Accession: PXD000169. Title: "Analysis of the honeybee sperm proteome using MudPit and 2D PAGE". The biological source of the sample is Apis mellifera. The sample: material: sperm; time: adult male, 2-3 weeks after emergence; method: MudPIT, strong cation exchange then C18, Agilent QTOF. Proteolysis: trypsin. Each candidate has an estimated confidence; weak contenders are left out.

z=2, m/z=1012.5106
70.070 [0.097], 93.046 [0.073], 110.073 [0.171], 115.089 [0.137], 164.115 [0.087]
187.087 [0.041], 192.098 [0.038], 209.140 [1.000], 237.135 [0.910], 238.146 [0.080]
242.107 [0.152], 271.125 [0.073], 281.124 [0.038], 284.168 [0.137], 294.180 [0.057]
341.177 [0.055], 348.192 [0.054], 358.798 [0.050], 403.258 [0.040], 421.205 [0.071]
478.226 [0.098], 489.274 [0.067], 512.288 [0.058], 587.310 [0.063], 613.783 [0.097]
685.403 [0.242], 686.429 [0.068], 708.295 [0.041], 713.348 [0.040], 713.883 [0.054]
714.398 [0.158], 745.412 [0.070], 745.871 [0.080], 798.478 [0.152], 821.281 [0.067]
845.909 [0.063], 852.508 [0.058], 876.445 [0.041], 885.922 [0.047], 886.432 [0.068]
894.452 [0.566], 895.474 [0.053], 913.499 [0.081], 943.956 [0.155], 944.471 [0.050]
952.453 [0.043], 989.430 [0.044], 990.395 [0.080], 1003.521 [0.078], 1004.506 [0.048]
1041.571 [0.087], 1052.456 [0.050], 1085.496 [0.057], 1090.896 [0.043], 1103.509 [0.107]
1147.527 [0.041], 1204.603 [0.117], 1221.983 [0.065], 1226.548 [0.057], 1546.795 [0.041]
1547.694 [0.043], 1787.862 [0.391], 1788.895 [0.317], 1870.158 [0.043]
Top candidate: HVPSGGPSTYQDIPVSNIR
Confidence: high, 99%
PTMs: none | Elemental formula: C88H138N26O29 | Monoisotopic mass: 2023.0123 Da | Error: -2.8 ppm | Matched intensity: 69% | Bond coverage: 12 of 18 | Protein's organism: Apis mellifera | Neutral mass: 2023.007 Da | Residues the ladder does not order: P7-T9, P14-V15, S16-R19
Annotated peaks: y4 at 489.274; y6 at 685.403; y7 at 798.478; y8 at 913.499; y9 at 1041.571; y10 at 1204.603; y13(2+) at 745.412; y14 at 1546.795; y16(2+) at 845.909; y17 at 1787.862; y17(2+) at 894.452; y18(2+) at 943.956; b2 at 237.135; b4 at 421.205; b5 at 478.226; b12 at 1226.548; b12(2+) at 613.783; y8-H2O at 895.474; y9-H2O(2+) at 512.288; y17-NH3(2+) at 885.922; a2 at 209.140; precursor-H2O(2+) at 1003.521; int PSG at 242.107; int VPSG at 341.177; immonium H at 110.073; y17-NH3(2+) M+1 at 886.432; y18(2+) M+1 at 944.471; y17 M+1 at 1788.895